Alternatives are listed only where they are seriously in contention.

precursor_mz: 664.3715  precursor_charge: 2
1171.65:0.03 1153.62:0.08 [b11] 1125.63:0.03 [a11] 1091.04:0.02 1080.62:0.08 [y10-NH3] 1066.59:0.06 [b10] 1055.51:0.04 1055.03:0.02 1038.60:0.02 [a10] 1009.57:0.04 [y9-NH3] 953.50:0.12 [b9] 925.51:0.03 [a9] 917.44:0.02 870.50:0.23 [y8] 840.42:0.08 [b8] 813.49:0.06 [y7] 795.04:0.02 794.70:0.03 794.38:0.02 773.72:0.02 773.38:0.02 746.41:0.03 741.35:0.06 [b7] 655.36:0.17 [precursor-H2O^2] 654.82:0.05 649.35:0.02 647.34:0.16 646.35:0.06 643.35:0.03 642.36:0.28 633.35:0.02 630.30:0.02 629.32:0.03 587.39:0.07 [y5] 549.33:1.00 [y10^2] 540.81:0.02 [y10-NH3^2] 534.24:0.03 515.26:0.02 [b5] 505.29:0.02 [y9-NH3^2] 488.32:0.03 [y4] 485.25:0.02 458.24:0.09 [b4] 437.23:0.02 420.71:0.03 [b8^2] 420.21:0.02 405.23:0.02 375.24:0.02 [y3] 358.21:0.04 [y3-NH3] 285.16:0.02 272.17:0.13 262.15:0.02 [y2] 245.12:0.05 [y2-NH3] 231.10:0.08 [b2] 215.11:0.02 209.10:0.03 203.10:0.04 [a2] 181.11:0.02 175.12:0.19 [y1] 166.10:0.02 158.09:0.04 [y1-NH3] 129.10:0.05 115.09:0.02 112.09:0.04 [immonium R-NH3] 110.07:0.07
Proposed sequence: TEARGPEVILSR - 99%
Mods: none; Calculated monoisotopic mass: 1326.7256 Da; Explained intensity: 67%; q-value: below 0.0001; Source protein: Transcription termination/antitermination protein NusA (nusA, B2UQQ4); Residues: 192-203; Measured neutral mass: 1326.728 Da; Order not shown by the fragments: T1-E2, A3-R4, P6-E7

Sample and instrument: Biological source: Akkermansia muciniphila ATCC BAA-835. Sample conditions: strain: MucT (ATCC BAA-835); material: cells; medium: basal medium; treatment: vehicle control; time: 12 h. The proteins had been digested by trypsin. Fragmentation by HCD; spectra measured on Orbitrap Exploris 480.